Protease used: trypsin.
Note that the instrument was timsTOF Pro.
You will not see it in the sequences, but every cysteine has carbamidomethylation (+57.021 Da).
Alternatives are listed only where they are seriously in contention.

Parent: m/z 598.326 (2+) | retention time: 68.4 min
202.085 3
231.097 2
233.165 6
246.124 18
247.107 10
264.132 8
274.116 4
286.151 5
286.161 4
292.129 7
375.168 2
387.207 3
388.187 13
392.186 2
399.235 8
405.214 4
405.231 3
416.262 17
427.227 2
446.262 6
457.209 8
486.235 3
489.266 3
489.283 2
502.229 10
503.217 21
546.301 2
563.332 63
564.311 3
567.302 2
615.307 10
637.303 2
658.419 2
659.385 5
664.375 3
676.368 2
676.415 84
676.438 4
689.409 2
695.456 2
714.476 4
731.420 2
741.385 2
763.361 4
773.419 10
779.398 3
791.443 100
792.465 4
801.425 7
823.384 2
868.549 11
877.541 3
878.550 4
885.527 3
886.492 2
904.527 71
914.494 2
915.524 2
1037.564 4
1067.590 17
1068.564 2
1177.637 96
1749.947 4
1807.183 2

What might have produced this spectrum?
1) QYLDLFIQR [very high, 99%]

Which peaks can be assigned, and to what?
416.262 is y3 | 563.332 is y4 | 676.415 is y5 | 791.443 is y6 | 904.527 is y7 | 1067.590 is y8 | 292.129 is b2 | 405.214 is b3 | 286.151 is y2-NH3 | 399.235 is y3-NH3 | 546.301 is y4-NH3 | 659.385 is y5-NH3 | 274.116 is b2-H2O | 387.207 is b3-H2O | 388.187 is b3-NH3 | 502.229 is b4-H2O | 503.217 is b4-NH3 | 763.361 is b6-NH3 | 264.132 is a2 | 392.186 is internal-YLD

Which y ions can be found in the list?
y3, y4, y5, y6, y7 and y8.

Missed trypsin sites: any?
No missed cleavages.